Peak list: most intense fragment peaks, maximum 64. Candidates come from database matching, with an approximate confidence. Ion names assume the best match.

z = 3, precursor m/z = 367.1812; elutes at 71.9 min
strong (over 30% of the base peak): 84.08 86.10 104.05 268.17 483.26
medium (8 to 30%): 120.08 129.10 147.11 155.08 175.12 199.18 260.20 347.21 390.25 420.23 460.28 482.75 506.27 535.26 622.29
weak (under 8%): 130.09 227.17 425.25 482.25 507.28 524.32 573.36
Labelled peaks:
immonium K-NH3 84.08
immonium L/I 86.10
immonium M 104.05
immonium F 120.08
y1-H2O+ 129.10
y1-NH3+ 130.09
y1+ 147.11
y2+ 260.20
b3+ 347.21
y3+ 420.23
y4+ 535.26
y5+ 622.29
Best match: KAFMSDC[Carbamidomethyl]LK
Reliability: 99%
PTMs: carbamidomethylation on C7; Error: +1.4 ppm; Matched intensity: 61%; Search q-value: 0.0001; Measured neutral mass: 1098.522 Da
Probably co-isolated: KQPAVIAEIK (3+, m/z 366.23): b4+ 425.25, y4+ 460.28, b5+ 524.32, y5+ 573.36

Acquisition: Derived from Pseudomonas putida KT2440. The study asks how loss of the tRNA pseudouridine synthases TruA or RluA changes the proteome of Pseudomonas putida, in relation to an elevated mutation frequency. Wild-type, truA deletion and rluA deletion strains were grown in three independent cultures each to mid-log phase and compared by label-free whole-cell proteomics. Sample conditions: strain: PaW85 (KT2440 isogenic); material: whole cells; genotype: wild type; medium: M9 glucose + casamino acids; time: mid-log phase. The digest was prepared with trypsin. What were the spectra measured on? LTQ Orbitrap XL.